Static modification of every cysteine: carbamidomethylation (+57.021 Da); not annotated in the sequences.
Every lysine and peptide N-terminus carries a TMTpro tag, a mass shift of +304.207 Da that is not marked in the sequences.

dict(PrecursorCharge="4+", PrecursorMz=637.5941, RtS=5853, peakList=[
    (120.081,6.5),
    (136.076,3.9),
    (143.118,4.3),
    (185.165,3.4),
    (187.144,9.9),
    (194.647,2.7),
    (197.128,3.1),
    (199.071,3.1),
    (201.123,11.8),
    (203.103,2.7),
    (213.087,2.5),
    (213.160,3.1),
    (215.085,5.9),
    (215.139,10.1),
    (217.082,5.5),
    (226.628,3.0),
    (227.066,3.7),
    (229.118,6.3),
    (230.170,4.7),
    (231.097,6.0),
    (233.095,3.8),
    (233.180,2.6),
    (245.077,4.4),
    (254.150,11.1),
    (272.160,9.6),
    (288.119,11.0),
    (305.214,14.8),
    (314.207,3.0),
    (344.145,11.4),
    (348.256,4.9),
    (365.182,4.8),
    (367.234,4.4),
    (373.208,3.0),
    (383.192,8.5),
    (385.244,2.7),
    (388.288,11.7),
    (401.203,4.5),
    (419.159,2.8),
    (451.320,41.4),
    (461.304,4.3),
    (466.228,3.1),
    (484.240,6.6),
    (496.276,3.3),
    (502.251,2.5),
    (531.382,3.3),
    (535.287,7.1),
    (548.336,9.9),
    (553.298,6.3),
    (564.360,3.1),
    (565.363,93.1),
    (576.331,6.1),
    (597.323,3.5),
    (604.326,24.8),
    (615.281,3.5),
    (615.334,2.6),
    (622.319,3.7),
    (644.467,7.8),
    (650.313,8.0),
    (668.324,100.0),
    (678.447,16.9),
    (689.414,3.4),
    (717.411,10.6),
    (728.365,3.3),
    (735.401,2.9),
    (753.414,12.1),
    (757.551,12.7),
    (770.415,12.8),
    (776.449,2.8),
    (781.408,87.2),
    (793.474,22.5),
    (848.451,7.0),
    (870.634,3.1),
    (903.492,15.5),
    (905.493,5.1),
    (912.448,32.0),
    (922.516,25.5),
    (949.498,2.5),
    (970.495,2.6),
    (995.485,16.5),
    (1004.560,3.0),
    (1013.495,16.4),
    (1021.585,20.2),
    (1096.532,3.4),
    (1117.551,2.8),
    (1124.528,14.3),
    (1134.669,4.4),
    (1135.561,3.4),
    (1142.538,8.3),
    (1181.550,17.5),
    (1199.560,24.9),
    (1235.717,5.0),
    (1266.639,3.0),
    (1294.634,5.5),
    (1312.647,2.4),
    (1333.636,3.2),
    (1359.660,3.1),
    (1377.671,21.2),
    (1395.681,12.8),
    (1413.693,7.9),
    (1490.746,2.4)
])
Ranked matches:
1. M[+15.9949]TDIMTEGITIVEDINK	near certain
PTMs: oxidation on M1
Molecular formula: C97[13C]14H189N21[15N]4O37S2
Calculated monoisotopic mass: 2546.3469 Da
Mass error: +0.2 ppm
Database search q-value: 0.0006
From protein: Syntaxin-binding protein 1 (Stxbp1, P61765)
Residues whose order the peaks leave open: M1-T2
Fragment matches: 185.165 -> internal-IV-CO, 187.144 -> internal-IT-CO, 197.128 -> internal-IT-H2O, 199.071 -> internal-TD-H2O, 201.123 -> internal-DI-CO, 203.103 -> internal-TE-CO, 213.087 -> internal-TE-H2O, 213.160 -> internal-IV, 215.085 -> internal-MT-H2O, 215.139 -> internal-IT, 217.082 -> internal-TD, 227.066 -> internal-ED-H2O, 229.118 -> internal-DI, 231.097 -> internal-TE, 233.095 -> internal-MT, 245.077 -> internal-ED, 254.150 -> internal-GIT-H2O, 272.160 -> internal-GIT, 288.119 -> internal-TEG, 305.214 -> intact tag, 314.207 -> internal-TIV, 344.145 -> internal-VED, 385.244 -> internal-GITI, 401.203 -> internal-TEGI, 419.159 -> internal-MTEG, 451.320 -> y1, 535.287 -> b2-H2O, 548.336 -> y2-NH3, 553.298 -> b2, 565.363 -> y2, 604.326 -> b3-CH4SO, 650.313 -> b3-H2O, 668.324 -> b3, 678.447 -> y3, 717.411 -> b4-CH4SO, 753.414 -> a4, 776.449 -> y4-NH3, 781.408 -> b4, 793.474 -> y4, 848.451 -> b5-CH4SO, 905.493 -> y5-NH3, 912.448 -> b5, 922.516 -> y5, 949.498 -> b6-CH4SO, 995.485 -> b6-H2O, 1004.560 -> y6-NH3, 1013.495 -> b6, 1021.585 -> y6, 1124.528 -> b7-H2O, 1134.669 -> y7, 1135.561 -> b8-CH4SO, 1142.538 -> b7, 1181.550 -> b8-H2O, 1199.560 -> b8, 1235.717 -> y8, 1294.634 -> b9-H2O, 1312.647 -> b9, 1395.681 -> b10-H2O, 1413.693 -> b10

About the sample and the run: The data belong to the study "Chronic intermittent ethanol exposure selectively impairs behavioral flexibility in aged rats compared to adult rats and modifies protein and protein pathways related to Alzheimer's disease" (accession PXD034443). Organism(s): Rattus norvegicus. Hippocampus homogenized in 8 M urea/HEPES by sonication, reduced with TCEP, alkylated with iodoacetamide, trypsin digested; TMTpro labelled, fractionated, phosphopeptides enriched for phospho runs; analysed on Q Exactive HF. The sample: material: hippocampus; time: aged (70 weeks old at start); tmt mix: ethanol gavage and water gavage rats; fraction: 19. The peptides come from proteins digested with trypsin. Note that the instrument was Q Exactive HF.